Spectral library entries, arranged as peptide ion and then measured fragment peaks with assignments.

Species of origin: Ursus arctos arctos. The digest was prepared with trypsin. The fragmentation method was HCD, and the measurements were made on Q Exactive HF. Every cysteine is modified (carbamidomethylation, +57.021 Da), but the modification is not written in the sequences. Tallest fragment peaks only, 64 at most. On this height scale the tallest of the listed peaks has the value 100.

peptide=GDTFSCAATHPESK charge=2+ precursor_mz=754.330
110.072	6	imm H
120.081	34	imm F
129.103	8	y1-H2O
147.113	5	y1
173.056	6	b2
203.118	3	?
216.135	6	y2-H2O
221.129	22	TF-CO internal
227.103	5	PE internal
228.098	8	?
234.145	35	y2
235.111	4	?
246.109	4	a3
248.070	4	SC internal
249.124	8	TF internal
256.093	25	b3-H2O
274.103	38	b3
314.135	7	PES internal
318.145	4	?
319.107	4	SCA internal
343.125	4	?
345.178	5	y3-H2O
346.150	4	?
357.156	4	?
358.140	4	?
363.186	7	y3
375.166	19	?
381.188	6	AATH internal
393.176	5	a4
403.161	9	b4-H2O
421.175	4	b4
442.230	8	y4-H2O
460.240	100	y4
473.185	4	?
490.194	6	b5-H2O
500.730	6	y9++
508.203	5	b5
513.225	4	?
523.208	5	?
541.218	10	?
544.247	9	y10++
579.290	13	y5-H2O
582.247	4	?
597.300	19	y5
600.257	9	?
610.242	11	?
617.780	8	y11++
628.251	16	?
659.299	4	y12-H2O++
668.317	4	?
698.347	21	y6
751.376	4	y7-H2O
769.385	32	y7
775.319	4	?
840.422	37	y8
854.347	5	?
983.433	4	y9-NH3
1000.452	38	y9
1020.423	4	a10
1030.405	7	b10-H2O
1048.414	8	b10
1069.475	7	y10-H2O
1087.484	68	y10
1234.552	11	y11
Match confidence: 0.99